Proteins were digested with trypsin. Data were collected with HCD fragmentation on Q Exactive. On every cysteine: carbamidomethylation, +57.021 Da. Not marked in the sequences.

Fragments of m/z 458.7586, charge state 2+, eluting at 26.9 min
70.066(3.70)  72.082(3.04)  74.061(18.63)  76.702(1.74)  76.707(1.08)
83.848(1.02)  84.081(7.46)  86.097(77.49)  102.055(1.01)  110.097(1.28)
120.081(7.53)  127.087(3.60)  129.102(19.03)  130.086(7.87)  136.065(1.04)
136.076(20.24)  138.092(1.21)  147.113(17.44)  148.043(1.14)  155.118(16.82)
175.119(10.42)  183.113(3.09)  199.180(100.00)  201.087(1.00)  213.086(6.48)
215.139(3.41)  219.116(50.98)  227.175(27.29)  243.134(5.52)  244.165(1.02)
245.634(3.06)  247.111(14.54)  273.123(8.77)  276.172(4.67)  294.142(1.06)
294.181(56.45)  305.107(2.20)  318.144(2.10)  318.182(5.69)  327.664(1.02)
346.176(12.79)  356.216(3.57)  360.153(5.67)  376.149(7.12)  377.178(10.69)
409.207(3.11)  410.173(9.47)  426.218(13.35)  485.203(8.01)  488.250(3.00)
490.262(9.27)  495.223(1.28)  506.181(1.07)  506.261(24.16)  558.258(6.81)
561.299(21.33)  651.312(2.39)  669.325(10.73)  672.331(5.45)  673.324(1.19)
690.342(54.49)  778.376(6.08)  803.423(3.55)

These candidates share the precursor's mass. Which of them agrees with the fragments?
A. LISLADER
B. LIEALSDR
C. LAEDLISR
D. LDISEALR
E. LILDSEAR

Answer: B
How many b and y ions match? 4 for A, 9 for B, 2 for C, 2 for D and 4 for E.

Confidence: very high
Explained peaks: Imm-L/I at 86.097, Imm-E at 102.055, y1 at 175.119, a2 at 199.180, int(EA) at 201.087, int(IE-CO) at 215.139, b2 at 227.175, int(IE) at 243.134, y4 2+ at 245.634, y2-NH3 at 273.123, b3 at 356.216, y3-NH3 at 360.153, y3 at 377.178, y4 at 490.262, y5 at 561.299, y6-H2O at 672.331, y6 at 690.342, y7 at 803.423
Further peaks fit a co-eluting peptide: M(+15.99)VYPDFK [z=2] - y1 at 147.113, b2 at 247.111, y2 at 294.181, y3 at 409.207, b3 at 410.173, y4 at 506.261, y5 at 669.325